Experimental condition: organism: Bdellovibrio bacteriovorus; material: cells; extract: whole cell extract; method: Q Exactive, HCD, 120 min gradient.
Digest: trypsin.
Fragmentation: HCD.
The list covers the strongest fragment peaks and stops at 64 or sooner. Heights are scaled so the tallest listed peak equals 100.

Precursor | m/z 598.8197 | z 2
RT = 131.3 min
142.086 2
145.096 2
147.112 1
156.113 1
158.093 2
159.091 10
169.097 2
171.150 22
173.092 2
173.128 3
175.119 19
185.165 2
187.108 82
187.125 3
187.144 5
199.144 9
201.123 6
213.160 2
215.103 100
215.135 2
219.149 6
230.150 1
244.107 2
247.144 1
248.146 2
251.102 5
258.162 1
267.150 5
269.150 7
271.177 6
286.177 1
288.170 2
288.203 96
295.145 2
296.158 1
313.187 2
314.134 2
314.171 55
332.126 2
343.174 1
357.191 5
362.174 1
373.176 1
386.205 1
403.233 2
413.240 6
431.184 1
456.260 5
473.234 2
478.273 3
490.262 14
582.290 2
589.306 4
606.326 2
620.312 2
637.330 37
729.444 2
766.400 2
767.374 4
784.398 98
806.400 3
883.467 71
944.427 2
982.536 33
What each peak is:
| m/z | ion |
|---|---|
| 175.119 | y1 +R |
| 288.203 | y2 +I |
| 403.233 | y3 +D |
| 490.262 | y4 +S |
| 637.330 | y5 +F |
| 784.398 | y6 +F |
| 883.467 | y7 +V |
| 982.536 | y8 +V |
| 215.103 | b2 +DV |
| 314.171 | b3 +V |
| 413.240 | b4 +V |
| 158.093 | y1-NH3 |
| 271.177 | y2-NH3 |
| 386.205 | y3-NH3 |
| 473.234 | y4-NH3 |
| 767.374 | y6-NH3 |
| 296.158 | b3-H2O |
| 187.108 | a2 |
| 286.177 | a3 |
| 171.150 | internal-VV-CO |
| 199.144 | internal-VV |
| 219.149 | internal-VF-CO |
| 247.144 | internal-VF |
| 267.150 | internal-FF-CO |
| 295.145 | internal-FF |
Hits:
- DVVVFFSDIR (99%)
Elemental formula: C56H85N13O16; Monoisotopic mass: 1195.6237 Da; Error: +0.9 ppm; Matched intensity: 87%; Backbone bonds with an ion: 8 of 9; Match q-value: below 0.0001; Neutral mass: 1195.625 Da